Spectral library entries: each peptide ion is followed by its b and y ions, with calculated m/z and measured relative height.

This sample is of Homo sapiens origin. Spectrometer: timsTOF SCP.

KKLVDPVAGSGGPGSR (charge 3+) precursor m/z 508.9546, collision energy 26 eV
208.616 410 y4²⁺
262.151 335 y2
292.692 305 b5²⁺
319.172 385 y3
341.218 485 b6²⁺
370.281 255 b3
373.183 410 y9²⁺
390.753 365 b7²⁺
416.225 295 y4
426.271 395 b8²⁺
454.782 290 b9²⁺
469.350 330 b4
471.244 145 y11²⁺
473.247 220 y5
498.298 235 b10²⁺
526.809 250 b11²⁺
530.268 385 y6
584.377 385 b5
617.300 240 y7
634.833 210 y14²⁺
674.322 999 y8
681.429 365 b6
745.359 615 y9
780.498 390 b7
844.427 100 y10
851.535 370 b8
908.556 240 b9

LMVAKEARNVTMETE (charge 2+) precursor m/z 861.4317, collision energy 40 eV
249.108 848 y2
344.200 547 b3
378.151 547 y3
415.237 807 b4
509.191 315 y4
543.332 602 b5
610.239 493 y5
672.375 999 b6
823.350 356 y7
1050.488 123 y9
1112.625 616 b10
1213.672 342 b11

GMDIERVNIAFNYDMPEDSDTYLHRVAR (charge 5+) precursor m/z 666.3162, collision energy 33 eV
246.156 19 y2
251.166 43 y4²⁺
304.096 120 b3
319.696 70 y5²⁺
345.224 41 y3
376.238 53 y6²⁺
401.200 83 b7²⁺
417.180 71 b4
457.770 122 y7²⁺
458.221 140 b8²⁺
501.326 66 y4
508.293 246 y8²⁺
514.763 162 b9²⁺
550.282 94 b10²⁺
565.807 63 y9²⁺
609.323 471 y10²⁺
623.816 49 b11²⁺
638.385 26 y5
666.836 422 y11²⁺
680.838 63 b12²⁺
702.324 59 b6
731.358 287 y12²⁺
751.469 28 y6
762.369 65 b13²⁺
779.884 999 y13²⁺
801.392 98 b7
819.883 52 b14²⁺
845.404 84 y14²⁺
885.403 47 b15²⁺
902.918 55 y15²⁺
914.532 16 y7
915.435 172 b8
984.449 54 y16²⁺
1015.580 43 y8
1028.519 51 b9
1041.471 48 y17²⁺
1099.556 65 b10
1115.005 64 y18²⁺
1246.625 19 b11
1360.668 31 b12

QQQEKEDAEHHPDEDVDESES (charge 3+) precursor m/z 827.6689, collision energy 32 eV
235.092 999 y2
322.124 808 y3
451.167 393 y4
514.226 924 b4
566.194 531 y5
642.321 276 b5
680.797 648 b11²⁺
786.837 606 b13²⁺
886.390 414 b7
908.872 808 b15²⁺
1015.920 723 b17²⁺
1123.957 744 b19²⁺

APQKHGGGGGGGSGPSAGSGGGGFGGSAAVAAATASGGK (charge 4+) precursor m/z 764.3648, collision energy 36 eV
261.156 83 y3
297.156 546 b3
348.188 314 y4
416.730 666 y10²⁺
419.225 407 y5
425.251 324 b4
481.234 564 b12²⁺
520.273 574 y6
524.750 472 b13²⁺
553.260 537 b14²⁺
591.310 638 y7
601.787 481 b15²⁺
645.303 749 b16²⁺
662.347 980 y8
680.821 712 b17²⁺
709.332 647 b18²⁺
733.374 638 b8
733.384 796 y9
752.848 462 b19²⁺
781.359 398 b20²⁺
832.452 481 y10
847.417 92 b10
847.908 453 y22²⁺
866.891 592 b23²⁺
903.489 999 y11
904.438 278 b11
940.425 583 b24²⁺
961.460 213 b12
968.936 518 b25²⁺
1061.559 333 y13
1112.000 324 b29²⁺
1175.601 398 y15

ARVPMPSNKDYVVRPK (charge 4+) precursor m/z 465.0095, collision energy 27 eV
228.146 586 b2
244.166 503 y2
327.214 999 b3
400.267 421 y3
424.267 339 b4
427.221 669 b8²⁺
499.335 487 y4
502.798 677 y8²⁺
548.782 570 b10²⁺
555.307 644 b5
598.404 595 y5
603.336 272 y10²⁺
651.862 726 y11²⁺
652.360 677 b6
717.382 297 y12²⁺
761.467 421 y6
853.435 264 b8
855.959 561 b15²⁺
876.494 239 y7
1004.589 190 y8

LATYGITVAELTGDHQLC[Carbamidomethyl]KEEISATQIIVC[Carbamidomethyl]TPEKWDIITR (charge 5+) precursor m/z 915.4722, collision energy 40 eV
286.176 757 b3
389.251 383 y3
449.239 464 b4
502.335 504 y4
506.261 565 b5
579.319 999 y9²⁺
617.362 101 y5
629.843 807 y10²⁺
720.393 525 b7
759.393 383 y12²⁺
803.441 232 y6
815.935 747 y13²⁺
872.477 596 y14²⁺
931.536 424 y7
936.506 272 y15²⁺
1157.631 404 y9

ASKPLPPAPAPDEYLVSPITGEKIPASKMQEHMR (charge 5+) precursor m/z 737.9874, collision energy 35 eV
249.158 413 b5²⁺
287.171 431 b3
297.684 945 b6²⁺
381.729 825 b8²⁺
384.224 221 b4
416.184 317 y6²⁺
430.255 544 b9²⁺
443.218 544 y3
465.774 329 b10²⁺
480.231 395 y7²⁺
497.308 586 b5
523.747 568 y8²⁺
559.266 347 y9²⁺
572.261 120 y4
594.361 557 b6
607.792 724 y10²⁺
636.335 544 b13²⁺
664.334 161 y11²⁺
691.414 269 b7
700.320 353 y5
728.382 437 y12²⁺
762.451 999 b8
774.409 329 b15²⁺
831.360 126 y6
859.504 371 b9
871.937 395 y15²⁺
928.479 293 y16²⁺
930.541 371 b10
959.455 383 y7
977.006 233 y17²⁺
1020.522 329 y18²⁺
1046.487 126 y8
1070.056 132 y19²⁺
1117.524 281 y9
1126.598 287 y20²⁺
1208.130 239 y21²⁺
1214.577 269 y10
1327.661 209 y11